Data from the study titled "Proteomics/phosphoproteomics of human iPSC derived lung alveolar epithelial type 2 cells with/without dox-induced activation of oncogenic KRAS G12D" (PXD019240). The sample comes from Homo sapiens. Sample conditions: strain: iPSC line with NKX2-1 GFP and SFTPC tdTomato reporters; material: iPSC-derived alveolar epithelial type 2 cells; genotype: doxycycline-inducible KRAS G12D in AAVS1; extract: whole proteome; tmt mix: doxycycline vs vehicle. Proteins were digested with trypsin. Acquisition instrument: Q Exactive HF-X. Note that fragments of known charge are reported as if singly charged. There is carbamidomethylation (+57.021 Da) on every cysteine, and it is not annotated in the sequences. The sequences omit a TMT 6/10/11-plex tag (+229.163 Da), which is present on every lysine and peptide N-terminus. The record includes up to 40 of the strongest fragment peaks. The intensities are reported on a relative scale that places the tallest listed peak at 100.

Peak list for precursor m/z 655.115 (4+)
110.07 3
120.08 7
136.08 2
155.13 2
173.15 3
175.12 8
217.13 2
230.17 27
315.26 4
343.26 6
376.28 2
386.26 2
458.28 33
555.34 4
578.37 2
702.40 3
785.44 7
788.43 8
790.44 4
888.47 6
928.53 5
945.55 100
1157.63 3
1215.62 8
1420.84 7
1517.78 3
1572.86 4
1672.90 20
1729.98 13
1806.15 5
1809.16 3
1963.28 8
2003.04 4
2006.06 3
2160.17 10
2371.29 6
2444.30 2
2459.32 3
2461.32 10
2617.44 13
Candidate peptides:
1. LDPFADGGKTPDPKMNAR, 90%
Modifications: only the fixed ones | Chemical formula: C107[13C]12H192N27[15N]3O33S | Precursor neutral mass: 2616.431 Da
Interpreted peaks: y1 175.12 | y6 945.55 | y8 1157.63 | y12 1729.98 | y16 2160.17 | b1 343.26 | b2 458.28 | b3 555.34 | b4 702.40 | b6 888.47 | b12 1672.90 | y6-NH3 928.53 | a1 315.26 | prec 2617.44 | imm. F 120.08 | tag ion 230.17